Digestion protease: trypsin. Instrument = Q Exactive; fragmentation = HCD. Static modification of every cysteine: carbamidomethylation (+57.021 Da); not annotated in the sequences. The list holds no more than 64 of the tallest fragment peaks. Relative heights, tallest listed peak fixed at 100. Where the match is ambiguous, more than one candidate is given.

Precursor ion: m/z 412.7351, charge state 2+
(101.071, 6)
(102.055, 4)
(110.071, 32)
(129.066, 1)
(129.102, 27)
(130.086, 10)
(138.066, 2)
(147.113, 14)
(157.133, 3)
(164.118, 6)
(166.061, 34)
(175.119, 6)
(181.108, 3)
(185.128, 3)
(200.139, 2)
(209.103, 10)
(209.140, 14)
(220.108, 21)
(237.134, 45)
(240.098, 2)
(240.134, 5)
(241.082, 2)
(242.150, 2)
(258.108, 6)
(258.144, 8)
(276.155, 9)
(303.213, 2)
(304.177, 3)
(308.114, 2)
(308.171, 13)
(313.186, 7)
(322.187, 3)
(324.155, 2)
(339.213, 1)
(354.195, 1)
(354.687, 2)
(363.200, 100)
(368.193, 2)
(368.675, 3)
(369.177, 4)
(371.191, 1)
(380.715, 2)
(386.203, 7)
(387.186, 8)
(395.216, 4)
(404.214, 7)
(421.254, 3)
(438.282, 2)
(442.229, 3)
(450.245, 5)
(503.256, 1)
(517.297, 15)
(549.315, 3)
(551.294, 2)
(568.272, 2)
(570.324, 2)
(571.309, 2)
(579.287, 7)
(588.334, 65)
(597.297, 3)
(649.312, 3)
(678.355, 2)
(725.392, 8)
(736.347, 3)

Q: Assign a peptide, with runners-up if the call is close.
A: VHALQEK (confidence 99%)

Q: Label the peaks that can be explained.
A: 101.07: imm Q, 102.06: imm E, 110.07: imm H, 129.10: y1-H2O+, 130.09: y1-NH3+, 147.11: y1+, 157.13: int(AL-CO), 181.11: int(HA-CO), 185.13: int(AL), 209.10: int(HA), 209.14: a2+, 237.13: b2+, 240.10: int(QE-H2O), 242.15: int(LQ), 258.11: int(QE), 258.14: y2-H2O+, 276.16: y2+, 308.17: b3+, 313.19: int(ALQ), 322.19: int(HAL), 354.20: y6-H2O++, 354.69: y6-NH3++, 363.20: y6++, 371.19: int(LQE), 386.20: y3-H2O+, 387.19: y3-NH3+, 404.21: y3+, 421.25: b4+, 442.23: int(ALQE), 450.25: int(HALQ), 517.30: y4+, 549.32: b5+, 570.32: y5-H2O+, 571.31: y5-NH3+, 588.33: y5+, 678.36: b6+, 725.39: y6+

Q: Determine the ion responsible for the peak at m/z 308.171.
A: That peak, m/z 308.171, is b3+: the first 3 residues (VHA), charge 1+.

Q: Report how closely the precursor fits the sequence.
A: The calculated value is m/z 412.7349, and the resulting error is +0.5 ppm.